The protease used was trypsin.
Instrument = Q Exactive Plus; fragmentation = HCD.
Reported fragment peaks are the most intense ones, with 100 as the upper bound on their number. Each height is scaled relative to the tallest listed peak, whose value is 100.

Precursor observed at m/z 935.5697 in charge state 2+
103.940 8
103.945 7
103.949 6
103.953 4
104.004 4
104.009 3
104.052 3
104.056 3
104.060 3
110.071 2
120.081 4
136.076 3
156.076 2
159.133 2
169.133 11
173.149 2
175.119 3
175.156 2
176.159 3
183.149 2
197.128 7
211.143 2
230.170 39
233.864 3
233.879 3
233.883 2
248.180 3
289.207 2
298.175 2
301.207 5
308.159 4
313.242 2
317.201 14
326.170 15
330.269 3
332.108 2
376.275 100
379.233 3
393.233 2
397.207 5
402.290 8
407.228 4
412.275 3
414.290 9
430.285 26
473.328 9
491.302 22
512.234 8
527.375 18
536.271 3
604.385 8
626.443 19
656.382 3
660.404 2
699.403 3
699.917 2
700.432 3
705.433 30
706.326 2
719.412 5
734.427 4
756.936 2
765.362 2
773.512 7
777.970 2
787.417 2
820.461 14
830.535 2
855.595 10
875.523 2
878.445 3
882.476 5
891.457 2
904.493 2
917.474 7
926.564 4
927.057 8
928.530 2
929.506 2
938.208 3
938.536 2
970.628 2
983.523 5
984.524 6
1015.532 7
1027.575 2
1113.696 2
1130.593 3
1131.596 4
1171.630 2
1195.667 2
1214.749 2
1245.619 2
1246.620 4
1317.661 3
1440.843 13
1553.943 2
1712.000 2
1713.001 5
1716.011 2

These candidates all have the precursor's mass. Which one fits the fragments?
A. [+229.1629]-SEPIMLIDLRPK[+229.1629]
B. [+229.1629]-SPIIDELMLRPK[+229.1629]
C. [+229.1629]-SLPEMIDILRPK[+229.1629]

(C)
How many b and y ions match? 9 for A, 5 for B and 12 for C.

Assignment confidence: high, 99%
Assignments: 104.052 Imm-M; 230.170 whole tag; 289.207 a1; 317.201 b1; 376.275 y1; 402.290 a2; 412.275 b2-H2O; 430.285 b2; 473.328 y2; 656.382 b4; 699.403 b10(2+); 787.417 b5; 855.595 y5; 926.564 prec-H2O(2+); 927.057 prec-NH3(2+); 970.628 y6; 1015.532 b7; 1214.749 y8; 1440.843 y10